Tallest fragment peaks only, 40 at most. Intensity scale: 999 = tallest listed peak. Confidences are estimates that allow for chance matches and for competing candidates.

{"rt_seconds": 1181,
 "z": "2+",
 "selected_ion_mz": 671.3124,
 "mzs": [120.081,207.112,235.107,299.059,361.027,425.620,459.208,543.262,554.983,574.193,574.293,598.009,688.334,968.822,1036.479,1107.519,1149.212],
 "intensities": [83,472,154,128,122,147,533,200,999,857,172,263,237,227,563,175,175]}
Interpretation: SFASNFNAQNGGK (very likely, 90%)
Molecular formula: C57H84N18O20
Calculated monoisotopic mass: 1340.6109 Da
Mass error: -0.5 ppm
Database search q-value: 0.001
Protein: protein disulfide-isomerase (SS50377_17852, V6LE32)
Location: 240-252
Species: Spironucleus salmonicida
Stretches of unproven order: S1-F2, S4-F6, A8-K13
Annotated peaks: {"imm F": 120.08, "a2": 207.11, "b2": 235.11, "y6": 574.29, "y7": 688.33, "y10": 1036.48, "y11": 1107.52}

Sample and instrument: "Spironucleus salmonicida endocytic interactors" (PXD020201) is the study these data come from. Biological source: Spironucleus salmonicida. The sample: extract: native anti-HA co-immunoprecipitation eluate. The protein sample was treated with trypsin for digestion. The data come from Orbitrap Fusion Lumos.